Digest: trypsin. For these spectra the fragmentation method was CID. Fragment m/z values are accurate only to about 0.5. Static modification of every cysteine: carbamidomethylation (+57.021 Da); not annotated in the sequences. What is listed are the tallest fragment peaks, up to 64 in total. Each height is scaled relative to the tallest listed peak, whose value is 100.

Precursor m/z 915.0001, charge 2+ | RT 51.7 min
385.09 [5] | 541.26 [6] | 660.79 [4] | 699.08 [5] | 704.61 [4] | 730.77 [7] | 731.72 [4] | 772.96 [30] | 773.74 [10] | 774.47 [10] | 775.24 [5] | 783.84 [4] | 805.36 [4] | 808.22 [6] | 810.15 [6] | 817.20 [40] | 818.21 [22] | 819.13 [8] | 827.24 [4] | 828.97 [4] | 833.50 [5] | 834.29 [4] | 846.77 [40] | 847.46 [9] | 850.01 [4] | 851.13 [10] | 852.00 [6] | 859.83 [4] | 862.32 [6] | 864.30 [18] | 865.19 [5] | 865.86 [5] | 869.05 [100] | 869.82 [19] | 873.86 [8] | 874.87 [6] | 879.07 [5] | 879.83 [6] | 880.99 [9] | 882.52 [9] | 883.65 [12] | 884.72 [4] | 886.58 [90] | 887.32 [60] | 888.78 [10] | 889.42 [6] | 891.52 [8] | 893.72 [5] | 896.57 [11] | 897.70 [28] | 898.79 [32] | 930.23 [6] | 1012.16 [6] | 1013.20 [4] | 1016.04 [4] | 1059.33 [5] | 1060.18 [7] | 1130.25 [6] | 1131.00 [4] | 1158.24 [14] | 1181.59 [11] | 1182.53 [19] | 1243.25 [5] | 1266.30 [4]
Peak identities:
m/z 817.20: y(7)
m/z 818.21: y(7) isotope
m/z 882.52: b(9)-NH3
Leading candidate: SAQDIALAELPPTHPIR 90%
Molecular formula: C81H133N23O25
Theoretical neutral mass: 1827.9843 Da
Precursor error: +0.7 ppm
Share of listed intensity explained: 9%
Observed mass: 1827.986 Da
Order not shown by the fragments: S1-L10, P11-R17